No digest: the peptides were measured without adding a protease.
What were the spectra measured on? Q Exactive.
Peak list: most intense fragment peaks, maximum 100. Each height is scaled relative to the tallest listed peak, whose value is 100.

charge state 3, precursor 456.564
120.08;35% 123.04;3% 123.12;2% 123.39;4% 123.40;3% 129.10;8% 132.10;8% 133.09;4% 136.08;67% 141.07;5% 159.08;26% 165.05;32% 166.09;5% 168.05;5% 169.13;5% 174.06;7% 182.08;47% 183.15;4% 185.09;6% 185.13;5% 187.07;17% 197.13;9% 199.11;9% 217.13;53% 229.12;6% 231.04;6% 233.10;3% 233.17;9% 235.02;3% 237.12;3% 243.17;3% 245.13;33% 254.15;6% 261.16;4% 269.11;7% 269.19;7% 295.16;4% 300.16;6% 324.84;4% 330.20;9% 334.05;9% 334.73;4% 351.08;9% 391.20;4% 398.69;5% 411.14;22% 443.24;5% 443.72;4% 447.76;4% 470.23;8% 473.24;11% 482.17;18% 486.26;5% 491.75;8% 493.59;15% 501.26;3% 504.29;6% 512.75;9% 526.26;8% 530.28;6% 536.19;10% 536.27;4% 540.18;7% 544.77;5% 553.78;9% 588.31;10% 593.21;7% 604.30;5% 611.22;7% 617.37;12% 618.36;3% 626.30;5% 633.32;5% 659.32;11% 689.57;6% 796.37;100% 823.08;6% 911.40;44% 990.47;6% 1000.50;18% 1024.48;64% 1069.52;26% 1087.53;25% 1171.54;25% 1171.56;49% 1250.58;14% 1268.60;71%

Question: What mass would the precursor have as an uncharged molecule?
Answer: That works out to 1366.670 Da: (m/z − 1.00728) × 3.

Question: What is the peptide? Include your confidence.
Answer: VPFLDHRFSSY
P(correct): 0.99

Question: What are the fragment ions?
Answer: Y immonium at 136.08, a(2) at 169.13, y(1) at 182.08, b(2) at 197.13, PF-CO internal at 217.13, LD internal at 229.12, FL-CO internal at 233.17, PF internal at 245.13, FL internal at 261.16, y(2) at 269.11, y(6)^2 at 398.69, PFLD internal at 473.24, y(8)^2 at 512.75, y(10)-NH3^2 at 626.30, y(5) at 659.32, y(6) at 796.37, y(7) at 911.40, y(8) at 1024.48, y(9) at 1171.56, y(10) at 1268.60